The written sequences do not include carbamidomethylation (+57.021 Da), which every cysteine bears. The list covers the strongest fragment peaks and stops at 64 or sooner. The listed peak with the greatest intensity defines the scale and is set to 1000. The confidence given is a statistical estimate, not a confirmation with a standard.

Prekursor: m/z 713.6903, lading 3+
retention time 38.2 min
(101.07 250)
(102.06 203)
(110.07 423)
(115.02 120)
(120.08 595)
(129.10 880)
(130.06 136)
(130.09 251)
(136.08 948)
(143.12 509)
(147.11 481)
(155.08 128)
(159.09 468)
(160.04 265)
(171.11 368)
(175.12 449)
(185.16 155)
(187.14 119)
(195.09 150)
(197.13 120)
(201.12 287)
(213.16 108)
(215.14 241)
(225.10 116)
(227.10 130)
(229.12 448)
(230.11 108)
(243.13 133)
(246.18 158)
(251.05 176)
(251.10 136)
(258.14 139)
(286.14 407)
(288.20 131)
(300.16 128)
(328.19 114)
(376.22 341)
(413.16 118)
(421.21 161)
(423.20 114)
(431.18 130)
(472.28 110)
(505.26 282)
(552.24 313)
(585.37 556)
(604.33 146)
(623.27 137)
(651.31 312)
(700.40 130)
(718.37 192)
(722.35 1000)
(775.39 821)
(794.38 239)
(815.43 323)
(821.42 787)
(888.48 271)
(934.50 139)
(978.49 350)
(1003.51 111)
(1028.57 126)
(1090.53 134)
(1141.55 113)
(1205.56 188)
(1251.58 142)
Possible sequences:
* VDHAEVAVLDSDLGNVETQK - 99%
Elemental formula: C90H147N25O35 | Precursor error: -0.0 ppm | Intensity explained: 49% | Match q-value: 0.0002
Peak assignments:
(101.07 250) Imm-Q
(102.06 203) Imm-E
(110.07 423) Imm-H
(115.02 120) n/a
(120.08 595) n/a
(129.10 880) y(1)-H2O
(130.06 136) n/a
(130.09 251) y(1)-NH3
(136.08 948) n/a
(143.12 509) n/a
(147.11 481) y(1)
(155.08 128) n/a
(159.09 468) n/a
(160.04 265) n/a
(171.11 368) n/a
(175.12 449) n/a
(185.16 155) n/a
(187.14 119) n/a
(195.09 150) n/a
(197.13 120) n/a
(201.12 287) n/a
(213.16 108) n/a
(215.14 241) n/a
(225.10 116) n/a
(227.10 130) n/a
(229.12 448) n/a
(230.11 108) n/a
(243.13 133) n/a
(246.18 158) n/a
(251.05 176) n/a
(251.10 136) n/a
(258.14 139) y(2)-NH3
(286.14 407) internal DLG
(288.20 131) n/a
(300.16 128) internal AEV
(328.19 114) internal VLD
(376.22 341) y(3)
(413.16 118) n/a
(421.21 161) n/a
(423.20 114) b(4)
(431.18 130) internal LDSD
(472.28 110) n/a
(505.26 282) y(4)
(552.24 313) b(5)
(585.37 556) n/a
(604.33 146) y(5)
(623.27 137) n/a
(651.31 312) b(6)
(700.40 130) n/a
(718.37 192) y(6)
(722.35 1000) b(7)
(775.39 821) y(7)
(794.38 239) n/a
(815.43 323) n/a
(821.42 787) b(8)
(888.48 271) y(8)
(934.50 139) b(9)
(978.49 350) n/a
(1003.51 111) y(9)
(1028.57 126) n/a
(1090.53 134) y(10)
(1141.55 113) n/a
(1205.56 188) y(11)
(1251.58 142) b(12)

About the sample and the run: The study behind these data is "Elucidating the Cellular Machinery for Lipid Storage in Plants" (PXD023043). The sample analysed here came from Nicotiana benthamiana. Recorded for this sample: material: leaf GFP affinity capture eluate; extract: GFP-Trap pull-down, in-gel trypsin digest. enzyme=trypsin. These spectra were measured on Q Exactive.